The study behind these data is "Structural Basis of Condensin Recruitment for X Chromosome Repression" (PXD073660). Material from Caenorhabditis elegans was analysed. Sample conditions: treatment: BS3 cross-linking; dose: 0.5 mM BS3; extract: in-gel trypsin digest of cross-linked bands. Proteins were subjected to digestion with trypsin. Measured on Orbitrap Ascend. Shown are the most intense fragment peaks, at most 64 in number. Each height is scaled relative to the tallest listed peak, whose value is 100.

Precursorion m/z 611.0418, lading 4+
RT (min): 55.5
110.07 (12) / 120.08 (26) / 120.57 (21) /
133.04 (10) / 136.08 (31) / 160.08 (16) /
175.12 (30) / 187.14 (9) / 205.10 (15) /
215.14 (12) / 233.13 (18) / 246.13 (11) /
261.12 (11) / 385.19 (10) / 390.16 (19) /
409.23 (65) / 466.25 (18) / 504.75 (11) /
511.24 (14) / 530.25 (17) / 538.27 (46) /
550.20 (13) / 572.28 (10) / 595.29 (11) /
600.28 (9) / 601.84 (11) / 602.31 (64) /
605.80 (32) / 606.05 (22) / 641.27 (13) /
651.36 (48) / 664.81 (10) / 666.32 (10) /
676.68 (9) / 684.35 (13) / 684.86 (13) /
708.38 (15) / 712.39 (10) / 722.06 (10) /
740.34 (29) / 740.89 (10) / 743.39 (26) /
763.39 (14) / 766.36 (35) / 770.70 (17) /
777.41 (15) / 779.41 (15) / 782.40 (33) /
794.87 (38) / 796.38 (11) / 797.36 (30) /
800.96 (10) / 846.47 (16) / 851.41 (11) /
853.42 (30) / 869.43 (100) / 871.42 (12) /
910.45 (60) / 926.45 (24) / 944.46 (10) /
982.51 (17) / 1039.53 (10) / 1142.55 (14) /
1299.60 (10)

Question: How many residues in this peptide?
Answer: 20 amino acid residues.

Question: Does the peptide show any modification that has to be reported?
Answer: Yes, namely carbamidomethylation on E11 and carbamidomethylation on C12.

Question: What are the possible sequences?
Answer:
1. MTDGHVVLPYE[Carbamidomethyl]C[Carbamidomethyl]ISMIEPHR (confidence 90%)

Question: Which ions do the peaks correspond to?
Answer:
mz,ion
869.43,y_7
409.23,y_3
651.36,y_5
538.27,y_4
794.87,y_12++
782.40,y_6
136.08,imm(Y)
853.42,b_8
175.12,y_1
740.34,b_7
233.13,int. PY-CO
530.25,y_12+++
982.51,y_8
770.70,y_19+++
205.10,a_2
1142.55,y_9
641.27,b_6
110.07,imm(H)
261.12,int. PY
851.41,y_13++
133.04,imm(C(cam))
1299.60,b_11
664.81,y_10++

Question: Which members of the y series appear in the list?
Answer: y1, y3, y4, y5, y6, y7, y8, y9, y10, y12, y13 and y19.